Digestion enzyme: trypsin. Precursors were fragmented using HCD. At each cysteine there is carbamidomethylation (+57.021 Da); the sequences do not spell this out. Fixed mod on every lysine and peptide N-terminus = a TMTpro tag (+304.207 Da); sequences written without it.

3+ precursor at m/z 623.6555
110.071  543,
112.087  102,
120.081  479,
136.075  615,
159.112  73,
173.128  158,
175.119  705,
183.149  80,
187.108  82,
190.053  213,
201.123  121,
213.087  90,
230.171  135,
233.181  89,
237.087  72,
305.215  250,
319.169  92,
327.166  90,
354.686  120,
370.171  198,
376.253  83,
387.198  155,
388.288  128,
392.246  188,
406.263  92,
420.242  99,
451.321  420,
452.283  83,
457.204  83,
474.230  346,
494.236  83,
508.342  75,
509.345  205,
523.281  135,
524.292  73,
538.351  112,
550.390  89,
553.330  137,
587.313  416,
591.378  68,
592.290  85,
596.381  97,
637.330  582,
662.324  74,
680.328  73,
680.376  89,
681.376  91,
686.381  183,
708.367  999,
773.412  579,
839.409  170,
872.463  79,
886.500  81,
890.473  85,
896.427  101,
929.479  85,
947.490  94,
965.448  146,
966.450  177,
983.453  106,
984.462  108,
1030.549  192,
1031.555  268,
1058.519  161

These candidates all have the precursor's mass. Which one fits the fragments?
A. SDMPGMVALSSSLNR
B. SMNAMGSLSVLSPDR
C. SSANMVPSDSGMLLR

(B)

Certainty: confident
Peak labels:
  175.119 y1
  387.198 y3
  474.230 y4
  587.313 y5
  686.381 y6
  773.412 y7
  886.500 y8
  1030.549 y10
  392.246 b1
  523.281 b2
  637.330 b3
  708.367 b4
  839.409 b5
  896.427 b6
  983.453 b7
  370.171 y3-NH3
  457.204 y4-NH3
  965.448 b7-H2O
  680.376 a4
  159.112 internal-SV-CO
  173.128 internal-SL-CO
  187.108 internal-SV
  201.123 internal-SL
  213.087 internal-PD
  112.087 immonium R-NH3
  305.215 whole tag
  966.450 b7-H2O isotope
  984.462 b7 isotope